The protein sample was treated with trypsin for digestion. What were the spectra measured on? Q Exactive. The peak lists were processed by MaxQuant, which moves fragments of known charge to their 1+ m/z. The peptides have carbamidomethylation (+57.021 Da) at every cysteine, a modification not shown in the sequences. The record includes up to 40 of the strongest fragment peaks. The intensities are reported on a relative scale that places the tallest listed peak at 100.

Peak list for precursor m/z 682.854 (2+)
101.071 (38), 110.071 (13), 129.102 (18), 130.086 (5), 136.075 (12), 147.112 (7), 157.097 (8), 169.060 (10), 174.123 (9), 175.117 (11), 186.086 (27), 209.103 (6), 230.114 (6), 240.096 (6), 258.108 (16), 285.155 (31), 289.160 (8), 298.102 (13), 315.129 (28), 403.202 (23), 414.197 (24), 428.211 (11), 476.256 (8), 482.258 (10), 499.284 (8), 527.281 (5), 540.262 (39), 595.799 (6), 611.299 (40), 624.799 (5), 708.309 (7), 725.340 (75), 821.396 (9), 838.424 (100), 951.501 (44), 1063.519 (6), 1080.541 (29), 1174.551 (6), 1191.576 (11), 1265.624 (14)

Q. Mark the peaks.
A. 175.117 = y(1) +R, 289.160 = y(2) +N, 403.202 = y(3) +N, 540.262 = y(4) +H, 611.299 = y(5) +A, 725.340 = y(6) +N, 838.424 = y(7) +L, 951.501 = y(8) +I, 476.256 = y(8)++, 1080.541 = y(9) +E, 1265.624 = y(11) +GQ, 157.097 = b(2) +VG, 285.155 = b(3) +Q, 414.197 = b(4) +E, 527.281 = b(5) +I, 595.799 = b(11)++, 708.309 = y(6)-NH3, 821.396 = y(7)-NH3, 1063.519 = y(9)-NH3, 1191.576 = y(10)-NH3, 624.799 = y(11)-NH3++, 129.102 = a(2), 499.284 = a(5), 186.086 = internal GQ, 209.103 = internal AH, 230.114 = internal QE-CO, 240.096 = internal QE-H2O, 258.108 = internal QE, 315.129 = internal GQE, 428.211 = internal GQEI, 101.071 = Imm-Q, 110.071 = Imm-H

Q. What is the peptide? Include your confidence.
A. VGQEILNAHNNR (prob. 99%)